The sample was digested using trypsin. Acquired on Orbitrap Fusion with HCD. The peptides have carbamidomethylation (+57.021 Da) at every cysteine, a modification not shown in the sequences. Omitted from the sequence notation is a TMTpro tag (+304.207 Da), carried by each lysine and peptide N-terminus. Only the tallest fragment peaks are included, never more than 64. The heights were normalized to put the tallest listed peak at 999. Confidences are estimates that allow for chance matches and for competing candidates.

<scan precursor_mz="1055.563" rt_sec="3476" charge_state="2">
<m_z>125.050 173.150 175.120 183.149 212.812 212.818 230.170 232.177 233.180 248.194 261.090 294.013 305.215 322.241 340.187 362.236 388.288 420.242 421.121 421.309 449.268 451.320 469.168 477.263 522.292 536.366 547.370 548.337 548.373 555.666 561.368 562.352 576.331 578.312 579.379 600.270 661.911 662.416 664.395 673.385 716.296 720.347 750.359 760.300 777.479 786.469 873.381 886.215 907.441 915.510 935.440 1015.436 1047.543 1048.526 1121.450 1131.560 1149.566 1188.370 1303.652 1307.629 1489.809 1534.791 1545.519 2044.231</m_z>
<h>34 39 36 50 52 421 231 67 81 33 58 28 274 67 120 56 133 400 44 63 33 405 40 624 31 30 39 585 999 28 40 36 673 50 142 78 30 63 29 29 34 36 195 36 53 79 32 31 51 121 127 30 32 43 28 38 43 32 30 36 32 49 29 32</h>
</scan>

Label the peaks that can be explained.
451.320 y1, 548.373 y2, 662.416 y3, 1534.791 y10, 420.242 b1, 477.263 b2, 576.331 b3, 673.385 b4, 786.469 b5, 915.510 b6, 1047.543 y6-NH3, 1307.629 y8-NH3, 449.268 a2, 548.337 a3, 261.090 int(EM), 340.187 int(PLE), 421.121 int(MEC), 600.270 int(PLEME), 760.300 int(PLEMEC), 305.215 whole tag

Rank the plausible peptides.
- DGVPLEMECINPK [0.99]